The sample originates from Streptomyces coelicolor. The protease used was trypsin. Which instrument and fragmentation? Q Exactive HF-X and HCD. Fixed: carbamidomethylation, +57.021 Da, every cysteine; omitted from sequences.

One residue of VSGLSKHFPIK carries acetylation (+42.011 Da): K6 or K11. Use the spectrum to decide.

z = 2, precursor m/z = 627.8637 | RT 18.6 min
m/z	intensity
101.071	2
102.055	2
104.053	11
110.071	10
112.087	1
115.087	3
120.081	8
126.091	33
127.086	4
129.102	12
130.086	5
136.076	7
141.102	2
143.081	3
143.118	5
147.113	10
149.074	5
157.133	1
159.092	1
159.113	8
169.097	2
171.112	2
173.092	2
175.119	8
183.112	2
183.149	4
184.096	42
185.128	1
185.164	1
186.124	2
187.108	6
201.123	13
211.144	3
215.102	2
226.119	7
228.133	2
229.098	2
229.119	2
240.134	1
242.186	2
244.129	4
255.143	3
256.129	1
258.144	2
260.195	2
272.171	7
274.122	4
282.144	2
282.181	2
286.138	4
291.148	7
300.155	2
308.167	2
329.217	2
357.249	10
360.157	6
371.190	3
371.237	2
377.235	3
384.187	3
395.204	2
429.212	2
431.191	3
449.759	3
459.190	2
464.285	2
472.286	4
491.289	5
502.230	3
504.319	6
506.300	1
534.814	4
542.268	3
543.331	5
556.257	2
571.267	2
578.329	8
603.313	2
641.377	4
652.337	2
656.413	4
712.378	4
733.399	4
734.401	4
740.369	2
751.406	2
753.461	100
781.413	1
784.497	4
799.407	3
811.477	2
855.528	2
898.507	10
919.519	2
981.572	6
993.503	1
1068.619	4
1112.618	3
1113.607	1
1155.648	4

Ion evidence (y1 at 147.113, y3 at 357.249 and y4 at 504.319) fits K6, not K11. Answer: K6 (VSGLSK[Acetyl]HFPIK).

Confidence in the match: very strong
Peak annotations:
- 126.09: imm(K(ac)-NH3)
- 129.10: y1-H2O
- 898.51: y7
- 147.11: y1
- 110.07: imm(H)
- 357.25: y3
- 159.11: a2
- 120.08: imm(F)
- 578.33: y10(2+)
- 226.12: b3-H2O
- 187.11: b2
- 504.32: y4
- 130.09: y1-NH3
- 143.12: imm(K(ac))
- 244.13: b3
- 1068.62: y9
- 534.81: y9(2+)
- 733.40: b7-H2O
- 1155.65: y10
- 641.38: y5
- 542.27: internal SK[Acetyl]HF
- 449.76: y7(2+)
- 258.14: internal SGL
- 811.48: y6
- 242.19: y2-H2O
- 169.10: b2-H2O
- 751.41: b7
- 395.20: internal SK[Acetyl]H
- 260.20: y2
- 506.30: y8(2+)
- 240.13: internal SGL-H2O